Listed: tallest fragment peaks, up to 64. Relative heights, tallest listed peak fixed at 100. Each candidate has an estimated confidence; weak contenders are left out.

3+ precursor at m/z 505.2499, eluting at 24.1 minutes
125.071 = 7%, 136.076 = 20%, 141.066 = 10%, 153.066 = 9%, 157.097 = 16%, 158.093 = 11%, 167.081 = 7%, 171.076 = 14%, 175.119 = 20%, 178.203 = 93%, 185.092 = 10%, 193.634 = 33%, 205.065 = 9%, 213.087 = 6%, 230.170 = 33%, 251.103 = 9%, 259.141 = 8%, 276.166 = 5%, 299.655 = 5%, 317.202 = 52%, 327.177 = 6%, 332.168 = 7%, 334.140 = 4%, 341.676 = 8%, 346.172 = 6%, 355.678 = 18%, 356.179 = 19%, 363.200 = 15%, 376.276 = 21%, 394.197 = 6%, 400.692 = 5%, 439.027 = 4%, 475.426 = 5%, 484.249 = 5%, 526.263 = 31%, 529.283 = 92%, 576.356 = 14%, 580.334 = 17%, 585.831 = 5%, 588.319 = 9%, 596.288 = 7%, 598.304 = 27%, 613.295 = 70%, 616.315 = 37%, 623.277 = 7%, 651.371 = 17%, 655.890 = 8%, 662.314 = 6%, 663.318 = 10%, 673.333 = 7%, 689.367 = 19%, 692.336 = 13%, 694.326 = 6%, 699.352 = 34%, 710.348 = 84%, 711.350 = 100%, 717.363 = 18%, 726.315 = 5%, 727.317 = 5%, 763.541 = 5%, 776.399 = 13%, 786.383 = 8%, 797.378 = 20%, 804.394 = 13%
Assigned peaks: 136.076: imm. Y, 157.097: internal-SP-28, 158.093: y1-17, 167.081: internal-SP-18, 175.119: y1, 185.092: internal-SP, 213.087: internal-PD, 230.170: cleaved tag, 251.103: internal-SY, 259.141: y2-17, 276.166: y2, 317.202: b1, 346.172: y3-17, 355.678: y6(2+), 363.200: y3, 526.263: y4, 529.283: b3, 588.319: a4, 598.304: b4-18, 613.295: y5, 616.315: b4, 689.367: a5, 692.336: y6-18, 699.352: b5-18, 710.348: y6, 717.363: b5, 776.399: a6, 786.383: b6-18, 797.378: y7, 804.394: b6
ID: (tmt)-SPDSTSPSYSTR (confidence 0.99)
PTMs: a TMT 6/10/11-plex tag on the N-terminus
Molecular formula: C60[13C]4H101N16[15N]O25
Precursor error: +1.3 ppm
Bonds covered: 10 of 11
Order not shown by the fragments: P2-D3

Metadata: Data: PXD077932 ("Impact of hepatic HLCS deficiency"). The sample was taken from Mus musculus. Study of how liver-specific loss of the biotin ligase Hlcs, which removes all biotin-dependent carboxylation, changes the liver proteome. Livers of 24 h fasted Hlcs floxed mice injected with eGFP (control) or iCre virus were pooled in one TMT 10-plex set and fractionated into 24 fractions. Conditions of this sample: run type: fraction series; material: liver; genotype: Hlcs floxed; time: 24 h fasted; tmt mix: eGFP-injected control and iCre-injected Hlcs liver knockout; fraction: 5. The enzyme used for digestion was trypsin. Instrument used: Orbitrap Fusion Lumos. Fragmentation used: HCD.